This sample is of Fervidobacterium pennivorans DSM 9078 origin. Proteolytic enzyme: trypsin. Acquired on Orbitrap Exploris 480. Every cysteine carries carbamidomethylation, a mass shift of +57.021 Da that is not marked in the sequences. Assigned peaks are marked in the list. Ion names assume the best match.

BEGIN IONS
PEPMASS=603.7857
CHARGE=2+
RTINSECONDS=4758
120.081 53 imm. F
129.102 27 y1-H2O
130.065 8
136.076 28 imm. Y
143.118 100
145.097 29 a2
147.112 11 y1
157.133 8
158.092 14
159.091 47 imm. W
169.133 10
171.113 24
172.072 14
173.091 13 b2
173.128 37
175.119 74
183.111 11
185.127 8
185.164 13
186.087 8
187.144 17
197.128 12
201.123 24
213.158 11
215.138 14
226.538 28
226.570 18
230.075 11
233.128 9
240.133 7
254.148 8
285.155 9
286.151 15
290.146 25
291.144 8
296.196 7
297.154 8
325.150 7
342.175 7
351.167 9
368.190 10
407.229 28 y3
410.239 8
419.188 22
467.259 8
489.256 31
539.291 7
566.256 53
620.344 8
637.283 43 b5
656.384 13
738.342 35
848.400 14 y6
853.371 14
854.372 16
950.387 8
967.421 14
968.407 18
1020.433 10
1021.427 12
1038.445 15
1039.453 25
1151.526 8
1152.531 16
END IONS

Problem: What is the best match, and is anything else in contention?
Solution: {"TAWMFYPYK": "95%"}

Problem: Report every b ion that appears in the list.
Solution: b2 and b5.

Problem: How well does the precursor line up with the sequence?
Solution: Theoretical m/z 603.7863; mass error -0.9 ppm.

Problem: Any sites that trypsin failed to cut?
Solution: Count: 0.

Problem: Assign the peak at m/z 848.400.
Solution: Peak m/z 848.400 -> y6: the last 6 residues (MFYPYK), charge 1+.